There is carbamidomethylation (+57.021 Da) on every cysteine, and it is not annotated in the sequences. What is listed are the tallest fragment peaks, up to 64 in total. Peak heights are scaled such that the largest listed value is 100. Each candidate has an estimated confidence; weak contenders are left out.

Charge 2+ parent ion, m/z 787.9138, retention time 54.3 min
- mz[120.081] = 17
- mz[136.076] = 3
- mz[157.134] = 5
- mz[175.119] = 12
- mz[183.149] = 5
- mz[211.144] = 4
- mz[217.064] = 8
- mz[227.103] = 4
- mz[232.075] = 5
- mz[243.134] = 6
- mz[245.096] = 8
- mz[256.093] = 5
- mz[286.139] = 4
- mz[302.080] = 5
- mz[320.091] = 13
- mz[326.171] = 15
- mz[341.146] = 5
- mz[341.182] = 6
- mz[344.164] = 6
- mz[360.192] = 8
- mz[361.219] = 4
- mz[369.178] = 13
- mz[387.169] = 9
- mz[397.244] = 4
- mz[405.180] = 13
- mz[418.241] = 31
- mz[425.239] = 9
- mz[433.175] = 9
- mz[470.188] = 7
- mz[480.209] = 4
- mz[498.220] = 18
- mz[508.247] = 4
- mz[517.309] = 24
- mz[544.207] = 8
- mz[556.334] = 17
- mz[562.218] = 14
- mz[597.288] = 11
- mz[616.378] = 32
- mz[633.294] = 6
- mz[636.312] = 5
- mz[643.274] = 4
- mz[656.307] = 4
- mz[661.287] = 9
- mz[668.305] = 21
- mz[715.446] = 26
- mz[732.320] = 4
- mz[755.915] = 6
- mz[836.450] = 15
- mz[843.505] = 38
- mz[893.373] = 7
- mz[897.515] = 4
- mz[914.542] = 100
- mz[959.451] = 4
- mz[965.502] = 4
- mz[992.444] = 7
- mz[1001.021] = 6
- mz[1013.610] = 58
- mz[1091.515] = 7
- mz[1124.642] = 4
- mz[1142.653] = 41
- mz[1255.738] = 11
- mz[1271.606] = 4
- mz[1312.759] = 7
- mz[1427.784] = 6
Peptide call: M(+15.99)N(+0.98)GLEVAQVVVGSVR
Posterior probability: 99%
Chemical formula: C66H115N19O23S | Error: -0.2 ppm | Share of listed intensity explained: 70% | Bonds covered: 13 of 14 | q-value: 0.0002 | Taxon: Synechocystis sp. | Precursor neutral mass: 1573.813 Da | Residues the ladder does not order: S13-V14
Ions assigned:
914.54	y9
1013.61	y10
1142.65	y11
843.51	y8
616.38	y6
418.24	y4
715.45	y7
517.31	y5
498.22	b5-CH4SO
562.22	b5
369.18	b4-CH4SO
320.09	b3
405.18	a4
175.12	y1
597.29	b6-CH4SO
1255.74	y12
433.18	b4
661.29	b6
544.21	b5-H2O
1312.76	y13
755.92	prec-CH4SO++
1427.78	y14
243.13	internal-LE
633.29	a6
302.08	b3-H2O
256.09	b3-CH4SO
897.52	y9-NH3
361.22	y3
643.27	b6-H2O
959.45	b9
286.14	internal-N(+0.98)GL
1124.64	y11-H2O
732.32	b7

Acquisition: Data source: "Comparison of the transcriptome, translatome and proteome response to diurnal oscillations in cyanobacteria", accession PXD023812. The origin of the sample is Synechocystis sp. PCC 6803 substr. GT-I. The protease here was trypsin. Tandem mass spectra were obtained on Q Exactive HF by means of HCD fragmentation.